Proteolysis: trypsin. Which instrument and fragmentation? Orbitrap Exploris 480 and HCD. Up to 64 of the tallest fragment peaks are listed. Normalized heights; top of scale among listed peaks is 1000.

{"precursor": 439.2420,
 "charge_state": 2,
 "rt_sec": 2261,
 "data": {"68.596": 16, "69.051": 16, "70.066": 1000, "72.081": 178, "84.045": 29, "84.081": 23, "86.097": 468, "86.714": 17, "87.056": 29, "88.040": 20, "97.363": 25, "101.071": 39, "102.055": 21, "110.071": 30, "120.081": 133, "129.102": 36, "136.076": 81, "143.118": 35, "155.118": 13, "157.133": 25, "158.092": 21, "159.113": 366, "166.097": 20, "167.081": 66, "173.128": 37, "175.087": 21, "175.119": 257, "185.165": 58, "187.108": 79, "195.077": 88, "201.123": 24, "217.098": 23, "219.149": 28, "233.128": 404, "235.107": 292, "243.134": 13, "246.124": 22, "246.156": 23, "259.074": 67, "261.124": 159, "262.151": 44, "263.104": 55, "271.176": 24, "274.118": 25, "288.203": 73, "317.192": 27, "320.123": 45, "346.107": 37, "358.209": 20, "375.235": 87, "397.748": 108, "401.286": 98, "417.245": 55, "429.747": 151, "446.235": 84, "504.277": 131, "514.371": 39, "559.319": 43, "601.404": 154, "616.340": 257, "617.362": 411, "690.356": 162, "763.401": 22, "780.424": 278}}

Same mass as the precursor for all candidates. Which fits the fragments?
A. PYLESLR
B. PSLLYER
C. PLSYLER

Choose A, PYLESLR. Compare the matched b and y ions: 7 for A, 2 for B and 3 for C.

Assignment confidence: confident
Peaks accounted for:
175.119	y1
288.203	y2
375.235	y3
504.277	y4
617.362	y5
780.424	y6
261.124	b2
158.092	y1-NH3
271.176	y2-NH3
358.209	y3-NH3
763.401	y6-NH3
233.128	a2
173.128	int(SL-CO)
201.123	int(SL)
243.134	int(LE)
70.066	imm P
84.045	imm E-H2O
86.097	imm L/I
102.055	imm E
136.076	imm Y
Probably mixed in: DFGLEAAR, 2+, precursor 439.72. Ions: y2 246.156, b2 263.104, y3 317.192, b3 320.123, y4 446.235, y5 559.319, y6 616.340